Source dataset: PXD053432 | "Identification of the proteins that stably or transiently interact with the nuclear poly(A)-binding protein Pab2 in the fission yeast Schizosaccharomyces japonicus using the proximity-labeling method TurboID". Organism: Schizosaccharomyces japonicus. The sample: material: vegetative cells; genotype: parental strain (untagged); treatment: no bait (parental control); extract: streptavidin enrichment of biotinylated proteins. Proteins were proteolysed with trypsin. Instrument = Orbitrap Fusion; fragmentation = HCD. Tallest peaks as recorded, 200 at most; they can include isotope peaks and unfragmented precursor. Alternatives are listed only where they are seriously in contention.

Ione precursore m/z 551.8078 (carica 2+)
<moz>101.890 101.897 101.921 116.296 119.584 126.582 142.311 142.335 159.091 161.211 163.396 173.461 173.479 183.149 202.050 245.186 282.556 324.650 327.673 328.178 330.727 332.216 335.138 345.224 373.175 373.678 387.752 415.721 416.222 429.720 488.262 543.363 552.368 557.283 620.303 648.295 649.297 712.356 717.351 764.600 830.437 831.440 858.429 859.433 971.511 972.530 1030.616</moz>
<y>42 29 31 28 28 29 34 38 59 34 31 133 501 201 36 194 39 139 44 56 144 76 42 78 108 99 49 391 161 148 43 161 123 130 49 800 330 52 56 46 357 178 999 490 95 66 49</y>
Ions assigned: y2 +IL at 245.19, b4 at 488.26, b5 +C[Carbamidomethyl] at 648.30, b5++ at 324.65, b6++ +P at 373.18, b7 +I at 858.43, b7++ at 429.72, b8 +I at 971.51, a7 at 830.44, b6++ isotope at 373.68, b5 isotope at 649.30, a7 isotope at 831.44, b7 isotope at 859.43
Likeliest peptide: YRPAC[Carbamidomethyl]PIIL, 0.98
Formula: C51H83N13O12S
Mass error: +0.5 ppm
Intensity explained: 57%
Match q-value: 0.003
Protein: Pyruvate kinase (pyk1, B6K173)
Residues: 421-429
Organism: Schizosaccharomyces japonicus
Neutral mass: 1101.601 Da